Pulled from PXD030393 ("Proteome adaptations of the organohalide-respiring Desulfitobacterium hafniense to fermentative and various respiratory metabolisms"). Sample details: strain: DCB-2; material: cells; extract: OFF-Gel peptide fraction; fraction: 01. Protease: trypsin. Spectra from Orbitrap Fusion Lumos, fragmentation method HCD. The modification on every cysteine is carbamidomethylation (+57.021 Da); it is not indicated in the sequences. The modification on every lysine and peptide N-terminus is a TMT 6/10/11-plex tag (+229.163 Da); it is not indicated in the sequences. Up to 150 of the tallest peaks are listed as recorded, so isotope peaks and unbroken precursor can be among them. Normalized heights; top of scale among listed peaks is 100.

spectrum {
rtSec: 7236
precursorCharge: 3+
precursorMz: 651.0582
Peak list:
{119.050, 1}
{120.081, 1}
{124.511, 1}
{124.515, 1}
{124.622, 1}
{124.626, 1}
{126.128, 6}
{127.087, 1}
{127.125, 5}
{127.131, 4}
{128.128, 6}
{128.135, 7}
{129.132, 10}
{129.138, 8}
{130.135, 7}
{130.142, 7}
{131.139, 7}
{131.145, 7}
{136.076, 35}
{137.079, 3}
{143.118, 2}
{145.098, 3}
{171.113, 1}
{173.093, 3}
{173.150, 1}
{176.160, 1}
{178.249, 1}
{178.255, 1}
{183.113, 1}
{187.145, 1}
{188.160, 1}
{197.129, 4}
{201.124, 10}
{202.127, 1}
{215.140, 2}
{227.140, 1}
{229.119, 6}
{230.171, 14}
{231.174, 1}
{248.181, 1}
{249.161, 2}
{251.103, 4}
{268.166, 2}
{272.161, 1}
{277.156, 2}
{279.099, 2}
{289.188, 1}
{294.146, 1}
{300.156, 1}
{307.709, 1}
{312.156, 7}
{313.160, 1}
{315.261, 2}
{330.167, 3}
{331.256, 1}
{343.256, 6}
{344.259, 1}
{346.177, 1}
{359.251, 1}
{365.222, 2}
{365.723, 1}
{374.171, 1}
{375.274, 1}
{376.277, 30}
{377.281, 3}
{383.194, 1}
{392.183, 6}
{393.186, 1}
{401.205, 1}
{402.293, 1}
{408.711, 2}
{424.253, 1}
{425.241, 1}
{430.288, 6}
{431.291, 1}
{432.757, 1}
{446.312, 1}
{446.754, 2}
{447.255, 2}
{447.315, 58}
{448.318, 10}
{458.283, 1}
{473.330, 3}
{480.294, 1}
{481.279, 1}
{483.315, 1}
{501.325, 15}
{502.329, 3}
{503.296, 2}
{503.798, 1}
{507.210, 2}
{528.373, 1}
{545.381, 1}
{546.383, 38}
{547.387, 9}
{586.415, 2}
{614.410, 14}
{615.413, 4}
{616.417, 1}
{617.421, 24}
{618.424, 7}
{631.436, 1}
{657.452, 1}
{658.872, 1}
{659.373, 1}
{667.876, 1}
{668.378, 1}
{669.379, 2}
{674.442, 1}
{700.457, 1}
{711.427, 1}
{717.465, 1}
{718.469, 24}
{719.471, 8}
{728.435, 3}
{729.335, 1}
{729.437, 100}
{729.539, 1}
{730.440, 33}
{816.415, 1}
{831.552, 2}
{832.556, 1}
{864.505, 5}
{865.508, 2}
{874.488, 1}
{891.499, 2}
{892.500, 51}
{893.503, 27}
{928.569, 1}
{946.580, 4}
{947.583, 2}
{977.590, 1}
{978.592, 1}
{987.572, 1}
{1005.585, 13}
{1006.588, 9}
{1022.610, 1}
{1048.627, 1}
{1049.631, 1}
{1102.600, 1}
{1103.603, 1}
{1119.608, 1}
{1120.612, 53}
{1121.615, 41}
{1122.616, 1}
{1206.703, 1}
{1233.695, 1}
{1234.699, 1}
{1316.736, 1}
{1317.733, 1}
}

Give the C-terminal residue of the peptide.
Lysine (K).

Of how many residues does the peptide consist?
The peptide has 14 residues.

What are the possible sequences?
- LSALDYLDITAVAK (confidence 99%)

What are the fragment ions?
ion	m/z
tag reporter	126.128
tag reporter	127.125
tag reporter	127.131
tag reporter	128.128
tag reporter	128.135
tag reporter	129.132
tag reporter	129.138
tag reporter	130.135
tag reporter	130.142
tag reporter	131.139
tag reporter	131.145
immonium Y	136.076
immonium Y iso1	137.079
int(AV-CO)	143.118
int(TA-CO)	145.098
int(AV)	171.113
int(TA)	173.093
int(IT-CO)	187.145
int(IT-H2O)	197.129
int(LD-CO)	201.124
int(LD-CO) iso1	202.127
int(IT)	215.140
int(LD)	229.119
tag ion	230.171
tag ion iso1	231.174
int(YL-CO)	249.161
int(DY-CO)	251.103
int(SAL)	272.161
int(YL)	277.156
int(DY)	279.099
int(ALD)	300.156
int(DIT-H2O)	312.156
int(DIT-H2O) iso1	313.160
a1	315.261
int(DIT)	330.167
b1	343.256
b1 iso1	344.259
y1-NH3	359.251
y1	376.277
y1 iso1	377.281
int(LDY)	392.183
int(LDY) iso1	393.186
int(DITA)	401.205
a2	402.293
b2	430.288
b2 iso1	431.291
y2	447.315
y2 iso1	448.318
a3	473.330
b3-H2O	483.315
b3	501.325
b3 iso1	502.329
int(DYLD)	507.210
y3-H2O	528.373
y3	546.383
y3 iso1	547.387
a4	586.415
b4	614.410
b4 iso1	615.413
b4 iso2	616.417
y4	617.421
y4 iso1	618.424
y10^2	669.379
y5-H2O	700.457
b5-H2O	711.427
y5	718.469
y5 iso1	719.471
b5	729.437
b5 iso1	730.440
y6	831.552
y6 iso1	832.556
a6	864.505
a6 iso1	865.508
b6-H2O	874.488
b6	892.500
b6 iso1	893.503
y7-H2O	928.569
y7	946.580
y7 iso1	947.583
a7	977.590
a7 iso1	978.592
b7-H2O	987.572
b7	1005.585
b7 iso1	1006.588
b8-H2O	1102.600
b8-H2O iso1	1103.603
b8	1120.612
b8 iso1	1121.615
b8 iso2	1122.616
b9	1233.695
b9 iso1	1234.699
b10-H2O	1316.736
b10-H2O iso1	1317.733

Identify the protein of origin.
Hydrogen:quinone oxidoreductase (Dhaf_2742, B8FWF6), residues 110 to 123.

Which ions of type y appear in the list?
y1, y2, y3, y4, y5, y6, y7 and y10.

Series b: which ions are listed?
b1, b2, b3, b4, b5, b6, b7, b8 and b9.